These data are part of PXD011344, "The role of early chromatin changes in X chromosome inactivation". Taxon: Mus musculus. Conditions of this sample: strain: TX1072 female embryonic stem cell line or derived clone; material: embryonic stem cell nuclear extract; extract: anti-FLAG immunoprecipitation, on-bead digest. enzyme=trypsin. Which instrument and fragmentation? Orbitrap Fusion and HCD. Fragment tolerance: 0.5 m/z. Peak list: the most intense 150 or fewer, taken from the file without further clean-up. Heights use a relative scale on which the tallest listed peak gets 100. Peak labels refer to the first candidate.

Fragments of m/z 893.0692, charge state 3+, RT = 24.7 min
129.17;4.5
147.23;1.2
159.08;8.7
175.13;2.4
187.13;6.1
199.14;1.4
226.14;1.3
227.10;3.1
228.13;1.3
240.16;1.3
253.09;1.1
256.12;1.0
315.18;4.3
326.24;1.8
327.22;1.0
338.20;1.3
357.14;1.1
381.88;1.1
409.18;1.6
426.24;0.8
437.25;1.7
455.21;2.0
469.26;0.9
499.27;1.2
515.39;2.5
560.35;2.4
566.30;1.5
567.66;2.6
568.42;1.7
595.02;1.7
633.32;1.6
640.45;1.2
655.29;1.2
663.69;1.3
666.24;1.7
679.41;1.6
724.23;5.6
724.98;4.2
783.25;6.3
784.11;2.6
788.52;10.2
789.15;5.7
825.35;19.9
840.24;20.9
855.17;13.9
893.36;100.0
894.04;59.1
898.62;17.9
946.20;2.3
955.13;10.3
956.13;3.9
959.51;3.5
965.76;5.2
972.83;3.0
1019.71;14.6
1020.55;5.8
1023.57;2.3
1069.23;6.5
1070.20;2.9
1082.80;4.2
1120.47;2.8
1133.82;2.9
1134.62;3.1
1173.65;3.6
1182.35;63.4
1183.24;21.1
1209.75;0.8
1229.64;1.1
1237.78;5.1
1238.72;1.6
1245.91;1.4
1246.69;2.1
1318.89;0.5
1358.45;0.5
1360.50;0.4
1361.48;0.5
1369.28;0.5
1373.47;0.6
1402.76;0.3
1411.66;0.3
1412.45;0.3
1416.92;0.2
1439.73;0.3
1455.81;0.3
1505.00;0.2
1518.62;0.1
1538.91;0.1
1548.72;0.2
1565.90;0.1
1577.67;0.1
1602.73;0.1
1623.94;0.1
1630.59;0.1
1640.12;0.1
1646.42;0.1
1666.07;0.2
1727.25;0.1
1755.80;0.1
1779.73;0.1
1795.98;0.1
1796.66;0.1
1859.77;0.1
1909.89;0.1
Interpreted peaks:
159.08: a2
175.13: y1
187.13: b2
633.32: y6
788.52: y25^3+
825.35: y26-18^3+
855.17: y19^2+
898.62: y20^2+
955.13: y21^2+
1019.71: y22^2+
1069.23: y23^2+
1133.82: y24^2+
1134.62: y11
1182.35: y25^2+
1245.91: y26^2+
Possible sequences:
1) SVQPEVELSGGSGSGGDEGADESRGASR [90%]
Elemental formula: C104H169N35O48; Calculated monoisotopic mass: 2676.1859 Da; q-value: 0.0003; Species: Mus musculus; Precursor neutral mass: 2676.186 Da; Order taken from the database: S1-V2, G10-D17, E18-E22, S23-S27